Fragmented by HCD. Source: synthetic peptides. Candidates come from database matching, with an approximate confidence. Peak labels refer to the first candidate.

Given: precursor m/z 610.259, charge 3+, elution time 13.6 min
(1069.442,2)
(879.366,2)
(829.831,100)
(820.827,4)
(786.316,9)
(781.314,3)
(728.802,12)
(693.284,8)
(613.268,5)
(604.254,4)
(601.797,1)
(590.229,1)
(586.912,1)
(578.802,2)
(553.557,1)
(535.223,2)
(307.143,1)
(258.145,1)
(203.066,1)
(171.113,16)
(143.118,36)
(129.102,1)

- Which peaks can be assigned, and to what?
  307.143 -> y2 +C[Carbamidomethyl]K, 781.314 -> y7, 1069.442 -> y9 +C[Carbamidomethyl]K, 535.223 -> y9++, 613.268 -> y11++ +GV, 693.284 -> y12++ +C[Carbamidomethyl], 728.802 -> y13++ +A, 786.316 -> y14++ +D, 829.831 -> y15++ +S, 553.557 -> y15+++, 879.366 -> y16++ +V, 171.113 -> b2 +AV, 258.145 -> b3 +S, 129.102 -> y1-H2O, 820.827 -> y15-H2O++, 143.118 -> a2, 604.254 -> precursor-H2O+++, 203.066 -> int. SD

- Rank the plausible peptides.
  AVSDAC[Carbamidomethyl]GVC[Carbamidomethyl]KGDNSTC[Carbamidomethyl]K
How sure: 99%